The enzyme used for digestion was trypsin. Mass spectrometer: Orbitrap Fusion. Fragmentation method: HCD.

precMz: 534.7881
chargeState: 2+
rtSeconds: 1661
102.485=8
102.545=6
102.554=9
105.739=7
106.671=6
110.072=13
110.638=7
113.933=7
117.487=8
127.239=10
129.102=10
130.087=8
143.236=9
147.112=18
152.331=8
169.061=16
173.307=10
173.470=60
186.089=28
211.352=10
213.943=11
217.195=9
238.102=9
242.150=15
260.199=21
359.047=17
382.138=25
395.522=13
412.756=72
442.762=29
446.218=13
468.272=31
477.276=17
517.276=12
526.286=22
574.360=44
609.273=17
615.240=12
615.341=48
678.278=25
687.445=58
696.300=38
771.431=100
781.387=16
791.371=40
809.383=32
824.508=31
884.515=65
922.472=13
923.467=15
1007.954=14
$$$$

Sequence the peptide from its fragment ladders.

The precursor has m/z 534.7881 and charge 2+, which gives a neutral mass of 1067.562 Da.

Start at 19.018 (water plus a proton) and follow the y series from the C-terminus:
y1 147.112: +128.094 = K
y2 260.199: +113.087 = L/I
y(n) 574.360: +314.161 = a gap that fits K + W (order open)
y(n) 687.445: +113.085 = L/I
y(n) 824.508: +137.063 = H
End of the y ladder to MH+: 244.06 = a gap that fits D + E (order open)

For the b series, read from the N-terminus and start from a proton (1.007):
b(n) 382.138: +381.131 = unidentified residues
b(n) 609.273: +227.135 = a gap that fits A + R, or L/I + N, or Q + V (order open)
b(n) 696.300: +87.027 = S
b(n) 809.383: +113.083 = L/I
b(n) 922.472: +113.089 = L/I
Last b -> MH+ - H2O (whole peptide): 128.09 = K

From b 609.273, y 574.360 and the neutral mass: 114.06 = N

Reading, N- to C-terminus: [244.06]HLNSLLK (unresolved stretches are given as masses). L stands for leucine or isoleucine, which have the same mass.

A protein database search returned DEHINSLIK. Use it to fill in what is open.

244.06 Da is DE, whose residues add up to 244.070.
Total: 1067.561 Da calculated, 1067.562 Da from the precursor.

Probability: 99%
Fragment matches: y(1) +K at 147.112, y(2) +I at 260.199, y(5) +NSL at 574.360, y(6) +I at 687.445, y(7) +H at 824.508, y(7)(2+) at 412.756, y(8)(2+) +E at 477.276, b(3) +DEH at 382.138, b(5) +IN at 609.273, b(6) +S at 696.300, b(7) +L at 809.383, b(8) +I at 922.472, y(1)-18 at 129.102, y(1)-17 at 130.087, y(8)-18(2+) at 468.272, b(7)-18 at 791.371, a(7) at 781.387, parent-17(2+) at 526.286, imm H at 110.072